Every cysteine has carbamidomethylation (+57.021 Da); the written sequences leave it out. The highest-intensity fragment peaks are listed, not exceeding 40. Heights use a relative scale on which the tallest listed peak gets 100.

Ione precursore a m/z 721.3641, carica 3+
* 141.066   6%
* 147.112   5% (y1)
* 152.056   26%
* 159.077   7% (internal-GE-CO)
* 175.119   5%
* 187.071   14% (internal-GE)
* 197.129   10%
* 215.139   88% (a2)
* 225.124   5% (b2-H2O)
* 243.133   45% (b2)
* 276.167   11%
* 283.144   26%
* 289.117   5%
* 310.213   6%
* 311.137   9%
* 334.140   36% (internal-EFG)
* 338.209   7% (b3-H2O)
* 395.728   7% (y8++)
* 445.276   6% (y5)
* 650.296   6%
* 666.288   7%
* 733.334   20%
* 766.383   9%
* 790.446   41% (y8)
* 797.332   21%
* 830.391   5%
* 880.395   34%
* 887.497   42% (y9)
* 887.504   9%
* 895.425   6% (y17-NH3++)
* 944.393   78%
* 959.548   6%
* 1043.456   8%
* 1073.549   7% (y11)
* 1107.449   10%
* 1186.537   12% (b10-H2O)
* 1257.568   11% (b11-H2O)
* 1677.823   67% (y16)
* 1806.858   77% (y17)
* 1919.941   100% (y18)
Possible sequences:
1. EIIEFGERN(deam)DAPPTFGGALK | doubtful, 35%
2. EIIEFGER(cit)NDAPPTFGGALK | doubtful, 5%
The fragments leave the site open.

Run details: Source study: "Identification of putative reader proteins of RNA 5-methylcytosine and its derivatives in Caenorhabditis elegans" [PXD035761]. The sample under study is from Caenorhabditis elegans. Experimental condition: material: whole worm lysate, RNA bait pulldown; time: gravid adult; medium: NGM plates with E. coli HB101. The peptides come from proteins digested with trypsin. Instrument of acquisition: Q Exactive. Fragment peaks have been charge-reduced to 1+ wherever their charge could be determined.